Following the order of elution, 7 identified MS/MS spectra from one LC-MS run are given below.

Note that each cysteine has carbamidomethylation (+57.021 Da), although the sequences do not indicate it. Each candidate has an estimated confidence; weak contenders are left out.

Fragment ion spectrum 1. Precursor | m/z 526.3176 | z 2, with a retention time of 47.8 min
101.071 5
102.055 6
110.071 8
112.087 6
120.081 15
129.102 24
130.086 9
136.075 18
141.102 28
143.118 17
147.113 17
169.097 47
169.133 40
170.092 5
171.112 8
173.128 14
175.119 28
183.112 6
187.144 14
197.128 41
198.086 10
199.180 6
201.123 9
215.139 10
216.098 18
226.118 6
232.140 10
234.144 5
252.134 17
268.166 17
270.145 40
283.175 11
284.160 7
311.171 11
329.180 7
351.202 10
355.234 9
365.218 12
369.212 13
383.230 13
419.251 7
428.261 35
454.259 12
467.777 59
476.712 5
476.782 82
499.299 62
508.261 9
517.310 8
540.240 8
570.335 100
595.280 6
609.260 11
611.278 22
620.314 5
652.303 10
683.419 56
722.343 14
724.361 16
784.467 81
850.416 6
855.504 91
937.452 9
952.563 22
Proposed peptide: VPATLAAGPVR (near certain)
PTMs: none
Molecular formula: C47H82N14O13
Precursor error: +2.0 ppm
Bond coverage: 8 of 10
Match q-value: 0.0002
Residues whose order the peaks leave open: G8-V10
Annotation:
101.071 5 ?
102.055 6 ?
110.071 8 ?
112.087 6 imm R-NH3
120.081 15 ?
129.102 24 ?
130.086 9 ?
136.075 18 ?
141.102 28 internal PA-CO
143.118 17 ?
147.113 17 ?
169.097 47 internal PA
169.133 40 a2
170.092 5 ?
171.112 8 ?
173.128 14 ?
175.119 28 y1
183.112 6 ?
187.144 14 internal TL-CO
197.128 41 b2
198.086 10 ?
199.180 6 ?
201.123 9 ?
215.139 10 internal TL
216.098 18 ?
226.118 6 internal AGP
232.140 10 ?
234.144 5 ?
252.134 17 internal PAT-H2O
268.166 17 b3
270.145 40 internal PAT
283.175 11 ?
284.160 7 ?
311.171 11 ?
329.180 7 ?
351.202 10 b4-H2O
355.234 9 ?
365.218 12 ?
369.212 13 b4
383.230 13 internal PATL
419.251 7 y9-H2O++
428.261 35 y4
454.259 12 ?
467.777 59 y10-H2O++
476.712 5 ?
476.782 82 y10++
499.299 62 y5
508.261 9 ?
517.310 8 parent-H2O++
540.240 8 ?
570.335 100 y6
595.280 6 ?
609.260 11 ?
611.278 22 ?
620.314 5 ?
652.303 10 ?
683.419 56 y7
722.343 14 ?
724.361 16 ?
784.467 81 y8
850.416 6 ?
855.504 91 y9
937.452 9 ?
952.563 22 y10

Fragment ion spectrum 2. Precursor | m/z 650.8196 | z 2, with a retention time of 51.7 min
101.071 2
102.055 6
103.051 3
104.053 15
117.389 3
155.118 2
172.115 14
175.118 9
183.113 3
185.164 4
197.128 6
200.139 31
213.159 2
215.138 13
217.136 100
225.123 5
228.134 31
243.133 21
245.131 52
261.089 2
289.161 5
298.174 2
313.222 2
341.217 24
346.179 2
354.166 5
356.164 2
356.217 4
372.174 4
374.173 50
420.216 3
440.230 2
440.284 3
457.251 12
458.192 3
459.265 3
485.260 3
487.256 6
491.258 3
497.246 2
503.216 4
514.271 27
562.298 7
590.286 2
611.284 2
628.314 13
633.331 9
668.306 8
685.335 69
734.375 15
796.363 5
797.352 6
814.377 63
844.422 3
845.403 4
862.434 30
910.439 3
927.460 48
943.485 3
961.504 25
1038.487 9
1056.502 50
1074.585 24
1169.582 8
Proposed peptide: MLELEGNGPANR (near certain)
PTMs: none
Molecular formula: C53H89N17O19S
Precursor error: +0.4 ppm
Bond coverage: 10 of 11
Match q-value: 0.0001
Residues whose order the peaks leave open: P9-A10
Annotation:
101.071 2 ?
102.055 6 imm E
103.051 3 ?
104.053 15 imm M
117.389 3 ?
155.118 2 ?
172.115 14 ?
175.118 9 y1
183.113 3 ?
185.164 4 ?
197.128 6 ?
200.139 31 ?
213.159 2 ?
215.138 13 internal LE-CO
217.136 100 a2
225.123 5 internal LE-H2O
228.134 31 ?
243.133 21 internal LE
245.131 52 b2
261.089 2 ?
289.161 5 y2
298.174 2 ?
313.222 2 ?
341.217 24 ?
346.179 2 a3
354.166 5 internal ELE-H2O
356.164 2 b3-H2O
356.217 4 internal LEL
372.174 4 internal ELE
374.173 50 b3
420.216 3 ?
440.230 2 ?
440.284 3 ?
457.251 12 y4
458.192 3 ?
459.265 3 a4
485.260 3 internal LELE
487.256 6 b4
491.258 3 ?
497.246 2 y5-NH3
503.216 4 ?
514.271 27 y5
562.298 7 ?
590.286 2 ?
611.284 2 y6-NH3
628.314 13 y6
633.331 9 ?
668.306 8 y7-NH3
685.335 69 y7
734.375 15 ?
796.363 5 y8-H2O
797.352 6 y8-NH3
814.377 63 y8
844.422 3 ?
845.403 4 ?
862.434 30 ?
910.439 3 y9-NH3
927.460 48 y9
943.485 3 ?
961.504 25 ?
1038.487 9 y10-H2O
1056.502 50 y10
1074.585 24 ?
1169.582 8 y11

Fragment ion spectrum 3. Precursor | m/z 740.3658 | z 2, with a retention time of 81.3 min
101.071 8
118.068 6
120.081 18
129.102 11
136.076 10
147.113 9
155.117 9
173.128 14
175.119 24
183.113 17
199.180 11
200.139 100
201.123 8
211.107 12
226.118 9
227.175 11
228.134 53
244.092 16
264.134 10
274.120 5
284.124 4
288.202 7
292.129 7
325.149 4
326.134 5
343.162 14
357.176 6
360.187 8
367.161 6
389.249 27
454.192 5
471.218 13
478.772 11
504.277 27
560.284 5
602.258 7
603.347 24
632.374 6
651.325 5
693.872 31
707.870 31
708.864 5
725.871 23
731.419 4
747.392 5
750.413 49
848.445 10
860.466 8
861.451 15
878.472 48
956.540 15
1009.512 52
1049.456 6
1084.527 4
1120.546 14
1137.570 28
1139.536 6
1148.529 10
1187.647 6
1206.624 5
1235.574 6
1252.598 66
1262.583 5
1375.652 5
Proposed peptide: NLDQMQFVDTLR (near certain)
PTMs: none
Molecular formula: C63H102N18O21S
Precursor error: -1.2 ppm
Bond coverage: 10 of 11
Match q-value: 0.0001
Taxon: Marchantia polymorpha
Residues whose order the peaks leave open: N1-L2
Annotation:
101.071 8 imm Q
118.068 6 ?
120.081 18 imm F
129.102 11 ?
136.076 10 ?
147.113 9 ?
155.117 9 ?
173.128 14 ?
175.119 24 y1
183.113 17 ?
199.180 11 ?
200.139 100 a2
201.123 8 ?
211.107 12 b2-NH3
226.118 9 ?
227.175 11 ?
228.134 53 b2
244.092 16 internal DQ
264.134 10 ?
274.120 5 ?
284.124 4 ?
288.202 7 y2
292.129 7 ?
325.149 4 b3-H2O
326.134 5 b3-NH3
343.162 14 b3
357.176 6 internal LDQ
360.187 8 ?
367.161 6 ?
389.249 27 y3
454.192 5 b4-NH3
471.218 13 b4
478.772 11 ?
504.277 27 y4
560.284 5 y9-H2O++
602.258 7 b5
603.347 24 y5
632.374 6 ?
651.325 5 ?
693.872 31 ?
707.870 31 ?
708.864 5 ?
725.871 23 ?
731.419 4 ?
747.392 5 ?
750.413 49 y6
848.445 10 ?
860.466 8 y7-H2O
861.451 15 y7-NH3
878.472 48 y7
956.540 15 ?
1009.512 52 y8
1049.456 6 ?
1084.527 4 ?
1120.546 14 y9-NH3
1137.570 28 y9
1139.536 6 ?
1148.529 10 ?
1187.647 6 ?
1206.624 5 ?
1235.574 6 y10-NH3
1252.598 66 y10
1262.583 5 ?
1375.652 5 ?

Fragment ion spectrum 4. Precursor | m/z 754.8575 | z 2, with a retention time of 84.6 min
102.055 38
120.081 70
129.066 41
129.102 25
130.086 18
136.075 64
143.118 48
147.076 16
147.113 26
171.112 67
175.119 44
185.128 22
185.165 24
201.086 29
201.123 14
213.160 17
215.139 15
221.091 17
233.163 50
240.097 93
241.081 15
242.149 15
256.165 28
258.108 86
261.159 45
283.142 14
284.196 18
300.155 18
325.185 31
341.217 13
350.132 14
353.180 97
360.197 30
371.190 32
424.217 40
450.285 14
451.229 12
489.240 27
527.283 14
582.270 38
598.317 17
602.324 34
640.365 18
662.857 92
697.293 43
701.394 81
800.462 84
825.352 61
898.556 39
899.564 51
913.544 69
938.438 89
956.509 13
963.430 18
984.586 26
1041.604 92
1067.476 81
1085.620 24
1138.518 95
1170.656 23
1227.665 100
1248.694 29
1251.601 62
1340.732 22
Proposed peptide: EQLAELQDMFER (near certain)
PTMs: none
Molecular formula: C64H101N17O23S
Precursor error: +1.8 ppm
Bond coverage: 9 of 11
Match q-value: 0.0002
Residues whose order the peaks leave open: E1-Q2, F10-E11
Annotation:
102.055 38 a1
120.081 70 imm F
129.066 41 ?
129.102 25 ?
130.086 18 ?
136.075 64 ?
143.118 48 ?
147.076 16 ?
147.113 26 ?
171.112 67 ?
175.119 44 y1
185.128 22 ?
185.165 24 ?
201.086 29 ?
201.123 14 ?
213.160 17 ?
215.139 15 ?
221.091 17 ?
233.163 50 ?
240.097 93 b2-H2O
241.081 15 b2-NH3
242.149 15 ?
256.165 28 ?
258.108 86 b2
261.159 45 ?
283.142 14 ?
284.196 18 ?
300.155 18 ?
325.185 31 ?
341.217 13 ?
350.132 14 ?
353.180 97 b3-H2O
360.197 30 ?
371.190 32 b3
424.217 40 b4-H2O
450.285 14 ?
451.229 12 y3
489.240 27 ?
527.283 14 ?
582.270 38 y4
598.317 17 ?
602.324 34 ?
640.365 18 ?
662.857 92 ?
697.293 43 y5
701.394 81 ?
800.462 84 ?
825.352 61 y6
898.556 39 ?
899.564 51 ?
913.544 69 ?
938.438 89 y7
956.509 13 ?
963.430 18 ?
984.586 26 ?
1041.604 92 ?
1067.476 81 y8
1085.620 24 ?
1138.518 95 y9
1170.656 23 ?
1227.665 100 ?
1248.694 29 ?
1251.601 62 y10
1340.732 22 ?

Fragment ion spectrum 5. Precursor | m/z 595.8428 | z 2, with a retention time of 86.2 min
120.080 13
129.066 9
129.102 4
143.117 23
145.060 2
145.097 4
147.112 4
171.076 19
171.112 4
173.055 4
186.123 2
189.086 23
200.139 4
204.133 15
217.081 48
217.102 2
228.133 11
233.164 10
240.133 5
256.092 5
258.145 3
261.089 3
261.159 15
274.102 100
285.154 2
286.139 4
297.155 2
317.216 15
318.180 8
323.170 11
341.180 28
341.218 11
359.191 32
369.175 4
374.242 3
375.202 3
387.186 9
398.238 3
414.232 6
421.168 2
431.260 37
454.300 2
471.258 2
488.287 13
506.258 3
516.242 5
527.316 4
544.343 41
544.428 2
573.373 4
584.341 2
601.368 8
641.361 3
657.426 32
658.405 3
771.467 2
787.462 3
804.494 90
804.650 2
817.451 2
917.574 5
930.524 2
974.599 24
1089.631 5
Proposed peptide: TDGIFIINLGK (near certain)
PTMs: none
Molecular formula: C55H91N13O16
Precursor error: +0.3 ppm
Bond coverage: 10 of 10
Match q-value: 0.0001
Taxon: Marchantia polymorpha
Residues whose order the peaks leave open: none
Annotation:
120.080 13 imm F
129.066 9 ?
129.102 4 y1-H2O
143.117 23 internal GI-CO
145.060 2 internal DG-CO
145.097 4 ?
147.112 4 y1
171.076 19 ?
171.112 4 internal GI
173.055 4 internal DG
186.123 2 y2-H2O
189.086 23 a2
200.139 4 internal IN-CO
204.133 15 y2
217.081 48 b2
217.102 2 ?
228.133 11 internal IN
233.164 10 internal IF-CO
240.133 5 ?
256.092 5 b3-H2O
258.145 3 ?
261.089 3 ?
261.159 15 internal IF
274.102 100 b3
285.154 2 internal NLG
286.139 4 internal DGI
297.155 2 ?
317.216 15 y3
318.180 8 internal GIF
323.170 11 ?
341.180 28 ?
341.218 11 internal IIN
359.191 32 a4
369.175 4 b4-H2O
374.242 3 internal IFI
375.202 3 ?
387.186 9 b4
398.238 3 internal INLG
414.232 6 y4-NH3
421.168 2 ?
431.260 37 y4
454.300 2 internal IINL
471.258 2 ?
488.287 13 internal FIIN
506.258 3 ?
516.242 5 b5-H2O
527.316 4 y5-NH3
544.343 41 y5
544.428 2 ?
573.373 4 ?
584.341 2 ?
601.368 8 ?
641.361 3 ?
657.426 32 y6
658.405 3 ?
771.467 2 ?
787.462 3 y7-NH3
804.494 90 y7
804.650 2 ?
817.451 2 ?
917.574 5 y8
930.524 2 ?
974.599 24 y9
1089.631 5 y10

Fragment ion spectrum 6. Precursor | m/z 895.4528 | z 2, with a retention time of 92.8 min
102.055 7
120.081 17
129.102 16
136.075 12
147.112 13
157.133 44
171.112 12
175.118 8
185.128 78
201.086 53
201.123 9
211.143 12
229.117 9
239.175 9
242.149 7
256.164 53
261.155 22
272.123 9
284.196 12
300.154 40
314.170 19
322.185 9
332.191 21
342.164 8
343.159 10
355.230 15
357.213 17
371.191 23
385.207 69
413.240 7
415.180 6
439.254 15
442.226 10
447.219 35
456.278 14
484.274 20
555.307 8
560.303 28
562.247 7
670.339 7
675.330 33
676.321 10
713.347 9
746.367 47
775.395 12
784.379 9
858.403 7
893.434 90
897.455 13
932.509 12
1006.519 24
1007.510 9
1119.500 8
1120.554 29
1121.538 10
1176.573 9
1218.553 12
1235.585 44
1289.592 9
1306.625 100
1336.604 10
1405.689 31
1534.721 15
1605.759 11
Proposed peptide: ALAEVADNIFADLDANK (near certain)
PTMs: none
Molecular formula: C78H124N20O28
Precursor error: +0.9 ppm
Bond coverage: 15 of 16
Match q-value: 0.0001
Taxon: Marchantia polymorpha
Residues whose order the peaks leave open: A1-L2
Annotation:
102.055 7 imm E
120.081 17 imm F
129.102 16 y1-H2O
136.075 12 ?
147.112 13 y1
157.133 44 a2
171.112 12 internal VA
175.118 8 ?
185.128 78 b2
201.086 53 internal AE
201.123 9 internal EV-CO
211.143 12 ?
229.117 9 internal EV
239.175 9 ?
242.149 7 ?
256.164 53 b3
261.155 22 y2
272.123 9 ?
284.196 12 ?
300.154 40 internal AEV
314.170 19 internal LAE
322.185 9 ?
332.191 21 y3
342.164 8 ?
343.159 10 internal DNI
355.230 15 ?
357.213 17 a4
371.191 23 internal AEVA
385.207 69 b4
413.240 7 internal LAEV
415.180 6 internal EVAD
439.254 15 ?
442.226 10 ?
447.219 35 y4
456.278 14 a5
484.274 20 b5
555.307 8 b6
560.303 28 y5
562.247 7 ?
670.339 7 b7
675.330 33 y6
676.321 10 ?
713.347 9 ?
746.367 47 y7
775.395 12 ?
784.379 9 b8
858.403 7 ?
893.434 90 y8
897.455 13 b9
932.509 12 ?
1006.519 24 y9
1007.510 9 ?
1119.500 8 ?
1120.554 29 y10
1121.538 10 ?
1176.573 9 ?
1218.553 12 y11-NH3
1235.585 44 y11
1289.592 9 y12-NH3
1306.625 100 y12
1336.604 10 ?
1405.689 31 y13
1534.721 15 y14
1605.759 11 y15

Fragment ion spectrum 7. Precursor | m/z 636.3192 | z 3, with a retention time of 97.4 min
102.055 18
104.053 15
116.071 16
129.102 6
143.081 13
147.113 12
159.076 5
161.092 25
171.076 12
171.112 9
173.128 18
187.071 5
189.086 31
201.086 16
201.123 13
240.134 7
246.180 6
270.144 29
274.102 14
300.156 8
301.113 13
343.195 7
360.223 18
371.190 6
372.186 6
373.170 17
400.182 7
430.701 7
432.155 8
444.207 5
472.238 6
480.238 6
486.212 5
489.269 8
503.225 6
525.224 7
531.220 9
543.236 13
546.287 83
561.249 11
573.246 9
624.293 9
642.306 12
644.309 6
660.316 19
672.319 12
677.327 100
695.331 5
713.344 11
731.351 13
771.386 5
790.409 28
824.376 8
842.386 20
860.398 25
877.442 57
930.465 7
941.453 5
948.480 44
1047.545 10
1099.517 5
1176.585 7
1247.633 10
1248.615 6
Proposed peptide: STVSDAVAEVASIMGENVK (near certain)
PTMs: none
Molecular formula: C79H135N21O31S
Precursor error: +0.2 ppm
Bond coverage: 14 of 18
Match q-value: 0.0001
Taxon: Marchantia polymorpha
Residues whose order the peaks leave open: S1-T2, V3-A6
Annotation:
102.055 18 imm E
104.053 15 imm M
116.071 16 ?
129.102 6 y1-H2O
143.081 13 ?
147.113 12 y1
159.076 5 internal AS
161.092 25 a2
171.076 12 b2-H2O
171.112 9 internal AV
173.128 18 internal TV-CO
187.071 5 internal DA
189.086 31 b2
201.086 16 internal AE
201.123 13 internal TV
240.134 7 ?
246.180 6 y2
270.144 29 b3-H2O
274.102 14 internal SDA
300.156 8 internal VAE
301.113 13 internal GEN
343.195 7 y3-NH3
360.223 18 y3
371.190 6 internal AVAE
372.186 6 ?
373.170 17 internal VSDA
400.182 7 internal GENV
430.701 7 ?
432.155 8 internal MGEN
444.207 5 ?
472.238 6 y4-NH3
480.238 6 ?
486.212 5 ?
489.269 8 y4
503.225 6 ?
525.224 7 ?
531.220 9 ?
543.236 13 b6-H2O
546.287 83 y5
561.249 11 b6
573.246 9 ?
624.293 9 ?
642.306 12 b7-H2O
644.309 6 ?
660.316 19 b7
672.319 12 ?
677.327 100 y6
695.331 5 ?
713.344 11 b8-H2O
731.351 13 b8
771.386 5 ?
790.409 28 y7
824.376 8 ?
842.386 20 b9-H2O
860.398 25 b9
877.442 57 y8
930.465 7 y9-H2O
941.453 5 b10-H2O
948.480 44 y9
1047.545 10 y10
1099.517 5 b12-H2O
1176.585 7 y11
1247.633 10 y12
1248.615 6 ?

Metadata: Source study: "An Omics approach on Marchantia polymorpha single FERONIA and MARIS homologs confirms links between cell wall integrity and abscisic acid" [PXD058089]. Species sampled: Marchantia polymorpha. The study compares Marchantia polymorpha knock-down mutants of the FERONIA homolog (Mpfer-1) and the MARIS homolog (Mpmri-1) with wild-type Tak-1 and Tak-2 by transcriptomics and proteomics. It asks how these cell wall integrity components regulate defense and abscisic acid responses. Recorded for this sample: run type: fraction series; material: thallus with rhizoids; pooled conditions: Tak-1, Tak-2, Mpfer-1, Mpmri-1; extract: strong cation exchange fractionation; fraction: SCX fraction 7. Peptides were produced with trypsin as the protease. The fragmentation method was HCD, and the measurements were made on Q Exactive Plus.